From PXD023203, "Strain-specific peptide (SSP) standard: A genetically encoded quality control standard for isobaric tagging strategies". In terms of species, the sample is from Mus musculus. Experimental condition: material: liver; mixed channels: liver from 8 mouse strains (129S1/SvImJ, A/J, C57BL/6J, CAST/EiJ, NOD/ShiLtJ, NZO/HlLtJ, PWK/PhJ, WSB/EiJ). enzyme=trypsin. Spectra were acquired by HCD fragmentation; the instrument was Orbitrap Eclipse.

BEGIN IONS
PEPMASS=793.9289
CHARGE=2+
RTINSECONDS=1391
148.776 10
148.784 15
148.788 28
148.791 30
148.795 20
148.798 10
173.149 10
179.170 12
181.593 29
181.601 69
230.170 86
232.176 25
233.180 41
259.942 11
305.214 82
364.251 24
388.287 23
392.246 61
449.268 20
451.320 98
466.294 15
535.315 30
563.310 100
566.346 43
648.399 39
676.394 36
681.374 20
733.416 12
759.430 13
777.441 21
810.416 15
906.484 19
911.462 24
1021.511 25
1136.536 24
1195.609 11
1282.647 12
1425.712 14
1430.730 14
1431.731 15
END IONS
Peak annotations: tag ion (305.214), a1 (364.251), b1 (392.246), b2 (449.268), y1 (451.320), a3 (535.315), b3 (563.310), y2 (566.346), a4 (648.399), b4 (676.394), y3 (681.374), b5-H2O (759.430), b5 (777.441), y4 (810.416), b6 (906.484), y5 (911.462), b7 (1021.511), b8 (1136.536), y8 (1195.609)
Putative peptide: [+304.2071]-SGNLTEDDK[+304.2071]
Reliability: 99%
Modified residues: a TMTpro tag on the N-terminus and a TMTpro tag on K9
Error: -0.8 ppm
Bonds covered: 8 of 8
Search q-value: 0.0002
Species: Mus musculus
Measured neutral mass: 1585.843 Da
Order not shown by the fragments: none